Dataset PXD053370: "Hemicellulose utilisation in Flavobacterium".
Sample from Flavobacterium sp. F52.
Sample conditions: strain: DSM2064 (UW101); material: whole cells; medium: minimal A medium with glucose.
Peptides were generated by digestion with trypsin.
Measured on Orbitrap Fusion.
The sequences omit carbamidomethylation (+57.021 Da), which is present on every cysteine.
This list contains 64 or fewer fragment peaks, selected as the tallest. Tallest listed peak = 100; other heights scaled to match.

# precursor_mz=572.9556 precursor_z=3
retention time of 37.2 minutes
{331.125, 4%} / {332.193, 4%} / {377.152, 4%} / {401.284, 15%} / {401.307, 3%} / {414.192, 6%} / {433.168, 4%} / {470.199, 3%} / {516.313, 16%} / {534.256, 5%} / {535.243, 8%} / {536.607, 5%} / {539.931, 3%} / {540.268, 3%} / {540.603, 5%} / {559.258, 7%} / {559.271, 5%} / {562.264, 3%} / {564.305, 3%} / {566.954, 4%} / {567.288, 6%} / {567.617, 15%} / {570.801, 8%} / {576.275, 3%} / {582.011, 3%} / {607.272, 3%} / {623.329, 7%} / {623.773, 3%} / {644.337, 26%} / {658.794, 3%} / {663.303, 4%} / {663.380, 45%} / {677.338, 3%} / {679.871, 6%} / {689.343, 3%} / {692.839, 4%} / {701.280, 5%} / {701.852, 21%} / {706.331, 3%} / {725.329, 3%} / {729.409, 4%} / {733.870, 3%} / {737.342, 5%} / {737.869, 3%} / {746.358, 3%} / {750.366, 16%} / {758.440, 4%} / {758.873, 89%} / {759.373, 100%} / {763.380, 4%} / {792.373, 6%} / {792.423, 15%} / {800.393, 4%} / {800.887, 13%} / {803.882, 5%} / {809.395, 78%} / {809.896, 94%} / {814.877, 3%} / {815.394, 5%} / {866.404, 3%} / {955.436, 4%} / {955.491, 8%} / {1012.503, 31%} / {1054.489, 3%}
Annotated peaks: y3 at 401.284; y4 at 516.313; y5 at 663.380; y5++ at 332.193; y6 at 792.423; y7 at 955.491; y8 at 1012.503; y9++ at 570.801; y10++ at 644.337; y11++ at 701.852; y12++ at 758.873; y13++ at 809.395; y13+++ at 539.931; b9 at 1054.489; b11++ at 658.794; y11-H2O++ at 692.839; y12-NH3++ at 750.366; y13-H2O++ at 800.393; y13-NH3++ at 800.887; b12-H2O++ at 706.331; parent-H2O+++ at 566.954; int. TND at 331.125; y13+++ iso1 at 540.268; y13+++ iso2 at 540.603; parent-H2O+++ iso1 at 567.288; y12++ iso1 at 759.373; y13++ iso1 at 809.896
Proposed peptides: {"VTNDFKGYEFDLIR": "high, 99%"}
Mods: none | Molecular formula: C79H117N19O24 | Calculated mass: 1715.8519 Da | Matched intensity: 79% | Bonds covered: 11 of 13 | Neutral mass: 1715.845 Da | Residues whose order the peaks leave open: L12-R14